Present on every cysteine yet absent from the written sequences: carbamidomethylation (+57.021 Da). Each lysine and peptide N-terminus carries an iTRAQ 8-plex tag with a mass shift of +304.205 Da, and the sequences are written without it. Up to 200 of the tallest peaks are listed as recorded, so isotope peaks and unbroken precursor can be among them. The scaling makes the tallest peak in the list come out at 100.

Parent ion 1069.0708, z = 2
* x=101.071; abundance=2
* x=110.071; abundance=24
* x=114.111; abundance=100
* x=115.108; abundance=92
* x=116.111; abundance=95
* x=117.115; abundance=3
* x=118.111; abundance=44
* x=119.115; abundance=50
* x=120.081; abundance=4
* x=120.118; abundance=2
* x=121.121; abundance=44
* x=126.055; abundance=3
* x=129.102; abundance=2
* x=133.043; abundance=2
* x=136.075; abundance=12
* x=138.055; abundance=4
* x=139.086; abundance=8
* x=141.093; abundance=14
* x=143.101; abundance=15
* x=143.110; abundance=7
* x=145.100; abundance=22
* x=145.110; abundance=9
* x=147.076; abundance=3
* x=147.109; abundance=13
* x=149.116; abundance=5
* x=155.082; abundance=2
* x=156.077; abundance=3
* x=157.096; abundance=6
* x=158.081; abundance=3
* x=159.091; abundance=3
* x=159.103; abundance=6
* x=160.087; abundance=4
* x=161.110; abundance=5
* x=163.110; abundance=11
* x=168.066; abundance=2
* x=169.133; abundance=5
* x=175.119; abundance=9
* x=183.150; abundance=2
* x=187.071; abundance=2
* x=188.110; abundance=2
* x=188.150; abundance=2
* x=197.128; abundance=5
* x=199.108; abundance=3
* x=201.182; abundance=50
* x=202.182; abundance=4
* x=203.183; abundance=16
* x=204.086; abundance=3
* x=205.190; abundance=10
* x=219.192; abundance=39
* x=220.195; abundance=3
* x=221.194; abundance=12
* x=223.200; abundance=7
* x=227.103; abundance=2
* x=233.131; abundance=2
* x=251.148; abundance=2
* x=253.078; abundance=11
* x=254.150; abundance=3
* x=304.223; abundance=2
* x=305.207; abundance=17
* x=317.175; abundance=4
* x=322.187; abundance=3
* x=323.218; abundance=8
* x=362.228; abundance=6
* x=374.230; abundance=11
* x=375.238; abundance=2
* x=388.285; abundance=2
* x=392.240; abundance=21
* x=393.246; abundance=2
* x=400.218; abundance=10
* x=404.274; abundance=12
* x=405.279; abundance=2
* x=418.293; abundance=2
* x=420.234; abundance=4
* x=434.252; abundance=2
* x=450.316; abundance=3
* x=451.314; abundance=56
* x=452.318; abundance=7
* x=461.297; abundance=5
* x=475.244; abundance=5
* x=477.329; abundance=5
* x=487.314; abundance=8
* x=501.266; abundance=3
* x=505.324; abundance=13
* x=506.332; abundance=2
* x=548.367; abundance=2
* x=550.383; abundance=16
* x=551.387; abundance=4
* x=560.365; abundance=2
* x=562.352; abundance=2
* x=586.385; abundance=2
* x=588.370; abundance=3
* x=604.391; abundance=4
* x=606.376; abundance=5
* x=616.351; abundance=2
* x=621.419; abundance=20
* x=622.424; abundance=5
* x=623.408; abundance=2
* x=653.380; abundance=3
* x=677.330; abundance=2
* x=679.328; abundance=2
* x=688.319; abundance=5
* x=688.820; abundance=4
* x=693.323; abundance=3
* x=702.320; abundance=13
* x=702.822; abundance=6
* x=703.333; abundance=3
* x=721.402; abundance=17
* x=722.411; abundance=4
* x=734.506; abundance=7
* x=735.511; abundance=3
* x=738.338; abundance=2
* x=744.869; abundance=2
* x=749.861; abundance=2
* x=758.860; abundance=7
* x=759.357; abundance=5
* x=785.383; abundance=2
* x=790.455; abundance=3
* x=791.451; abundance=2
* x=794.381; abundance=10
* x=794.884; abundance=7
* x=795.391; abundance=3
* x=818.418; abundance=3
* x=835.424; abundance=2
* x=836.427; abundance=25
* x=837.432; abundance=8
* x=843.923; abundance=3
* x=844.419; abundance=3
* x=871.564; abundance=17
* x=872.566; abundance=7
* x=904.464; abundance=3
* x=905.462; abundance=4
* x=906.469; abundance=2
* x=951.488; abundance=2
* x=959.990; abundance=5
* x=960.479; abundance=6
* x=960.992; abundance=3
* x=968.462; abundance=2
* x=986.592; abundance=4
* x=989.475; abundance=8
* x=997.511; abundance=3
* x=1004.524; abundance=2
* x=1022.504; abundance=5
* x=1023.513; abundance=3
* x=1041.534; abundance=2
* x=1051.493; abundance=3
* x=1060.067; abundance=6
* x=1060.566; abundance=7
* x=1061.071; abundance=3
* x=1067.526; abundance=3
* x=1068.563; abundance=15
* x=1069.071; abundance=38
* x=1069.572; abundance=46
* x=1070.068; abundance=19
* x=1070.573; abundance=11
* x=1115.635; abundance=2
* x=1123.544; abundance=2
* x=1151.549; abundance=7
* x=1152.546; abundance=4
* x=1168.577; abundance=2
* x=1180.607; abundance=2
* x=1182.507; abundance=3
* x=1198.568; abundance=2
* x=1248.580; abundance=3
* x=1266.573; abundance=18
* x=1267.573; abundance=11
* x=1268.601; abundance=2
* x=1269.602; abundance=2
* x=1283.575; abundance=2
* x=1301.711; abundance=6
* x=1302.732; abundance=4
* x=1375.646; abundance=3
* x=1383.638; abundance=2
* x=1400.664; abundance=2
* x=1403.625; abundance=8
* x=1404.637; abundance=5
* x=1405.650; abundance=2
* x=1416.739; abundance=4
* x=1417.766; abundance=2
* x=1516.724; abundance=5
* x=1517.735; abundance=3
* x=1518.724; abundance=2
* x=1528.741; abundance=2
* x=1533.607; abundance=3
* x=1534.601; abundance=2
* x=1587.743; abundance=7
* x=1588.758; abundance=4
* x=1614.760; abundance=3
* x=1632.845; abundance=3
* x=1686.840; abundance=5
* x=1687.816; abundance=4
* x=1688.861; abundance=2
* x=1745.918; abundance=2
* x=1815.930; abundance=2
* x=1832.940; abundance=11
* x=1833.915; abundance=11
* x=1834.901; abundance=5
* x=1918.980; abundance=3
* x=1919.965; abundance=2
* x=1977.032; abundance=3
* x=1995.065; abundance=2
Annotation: imm H at 110.071, tag reporter at 114.111, tag reporter at 115.108, tag reporter at 116.111, tag reporter at 117.115, tag reporter at 118.111, tag reporter at 119.115, tag reporter at 120.118, tag reporter at 121.121, imm W at 159.091, HL internal at 251.148, HLA internal at 322.187, b1+ at 392.240, b1+ 13C at 393.246, y1+ at 451.314, y1+ 13C at 452.318, a2+ at 477.329, b2-H2O+ at 487.314, b2+ at 505.324, b2+ 13C at 506.332, y2+ at 550.383, y2+ 13C at 551.387, b3-H2O+ at 588.370, y3-NH3+ at 604.391, b3+ at 606.376, y3+ at 621.419, y3+ 13C at 622.424, b9-H2O++ at 693.323, b9++ at 702.320, b9++ 13C at 702.822, b4+ at 721.402, b4+ 13C at 722.411, y4+ at 734.506, y4+ 13C at 735.511, b10-H2O++ at 749.861, b10++ at 758.860, b10++ 13C at 759.357, b11-H2O++ at 785.383, b11++ at 794.381, b11++ 13C at 794.884, b11++ 13C2 at 795.391, b5-H2O+ at 818.418, b5+ at 836.427, b5+ 13C at 837.432, b12++ at 843.923, b12++ 13C at 844.419, y5+ at 871.564, y5+ 13C at 872.566, y6+ at 986.592, b6+ at 1022.504, b6+ 13C at 1023.513, p-H2O++ at 1060.067, p-H2O++ 13C at 1060.566, p-H2O++ 13C2 at 1061.071, p++ at 1069.071, p++ 13C at 1069.572, p++ 13C2 at 1070.068, p++ 13C3 at 1070.573, y7+ at 1115.635, b7+ at 1151.549, b7+ 13C at 1152.546, b8-H2O+ at 1248.580, b8+ at 1266.573, b8+ 13C at 1267.573, y8+ at 1301.711, a9+ at 1375.646, b9+ at 1403.625, b9+ 13C at 1404.637, b9+ 13C2 at 1405.650, y9+ at 1416.739, b10+ at 1516.724, b10+ 13C at 1517.735, b11+ at 1587.743, b11+ 13C at 1588.758, b12+ at 1686.840, y12+ at 1745.918
Match: SLTN(deam)DWEDHLAVK, 0.99
Modifications: deamidation on N4; Molecular formula: C81[13C]14H149N23[15N]2O30; Monoisotopic mass: 2136.1313 Da; Precursor error: -2.0 ppm; Order taken from the database: none

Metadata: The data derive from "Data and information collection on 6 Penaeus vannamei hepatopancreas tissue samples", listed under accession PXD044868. organism=Penaeus vannamei. Enzymatic digestion was performed using trypsin. The mass spectrometer was Q Exactive HF.